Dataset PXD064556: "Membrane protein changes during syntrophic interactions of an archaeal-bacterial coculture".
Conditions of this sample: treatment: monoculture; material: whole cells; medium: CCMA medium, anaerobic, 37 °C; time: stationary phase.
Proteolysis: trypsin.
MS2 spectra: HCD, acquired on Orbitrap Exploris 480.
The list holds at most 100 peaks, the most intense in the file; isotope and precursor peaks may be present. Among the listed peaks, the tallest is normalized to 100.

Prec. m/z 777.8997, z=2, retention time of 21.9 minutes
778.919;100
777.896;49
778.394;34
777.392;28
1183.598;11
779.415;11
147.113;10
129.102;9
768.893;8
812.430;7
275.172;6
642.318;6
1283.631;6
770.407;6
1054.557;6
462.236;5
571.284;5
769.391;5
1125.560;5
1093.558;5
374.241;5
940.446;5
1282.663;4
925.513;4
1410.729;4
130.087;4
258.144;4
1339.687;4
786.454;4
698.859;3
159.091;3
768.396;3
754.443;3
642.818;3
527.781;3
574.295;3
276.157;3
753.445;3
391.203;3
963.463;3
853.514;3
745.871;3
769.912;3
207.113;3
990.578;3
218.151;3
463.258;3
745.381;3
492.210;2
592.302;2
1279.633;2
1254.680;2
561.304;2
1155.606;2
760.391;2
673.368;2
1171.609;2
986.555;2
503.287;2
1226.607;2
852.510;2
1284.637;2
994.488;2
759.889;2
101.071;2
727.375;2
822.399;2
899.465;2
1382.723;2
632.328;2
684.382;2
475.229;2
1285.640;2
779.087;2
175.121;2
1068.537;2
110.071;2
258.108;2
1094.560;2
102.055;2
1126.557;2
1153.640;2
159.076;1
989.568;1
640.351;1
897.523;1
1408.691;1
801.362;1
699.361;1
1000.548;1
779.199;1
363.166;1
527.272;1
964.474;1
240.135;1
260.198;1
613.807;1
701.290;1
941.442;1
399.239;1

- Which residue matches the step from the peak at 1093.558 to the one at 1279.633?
  Delta = 186.075; match: tryptophan (W) (residue mass 186.079).

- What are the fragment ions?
  102.055: immonium E
129.102: y1-H2O
130.087: y1-NH3
147.113: y1
159.076: b2
159.091: immonium W
258.144: y2-H2O
276.157: y2
462.236: y3
561.304: y4
613.807: y10^2+
642.318: y11^2+
642.818: y11^2+ M+1
698.859: y12^2+
699.361: y12^2+ M+1
727.375: y13^2+
760.391: b8-H2O
768.893: parent-H2O^2+
769.391: parent-H2O^2+ M+1
777.896: parent^2+
778.394: parent^2+ M+1
940.446: y7
941.442: y7 M+1
994.488: b10
1068.537: y8
1093.558: b11
1094.560: b11 M+1
1125.560: y9
1126.557: y9 M+1
1226.607: y10
1279.633: b12
1283.631: y11
1284.637: y11 M+1
1285.640: y11 M+2
1408.691: b13

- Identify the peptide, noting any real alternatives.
  TGIGTGKYSEVWEK
ID confidence: confident
Other candidates: none in contention

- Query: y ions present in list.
  y1, y2, y3, y4, y7, y8, y9, y10, y11, y12 and y13.

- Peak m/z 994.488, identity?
  That peak, m/z 994.488, is b10: the first 10 residues (TGIGTGKYSE), charge 1+.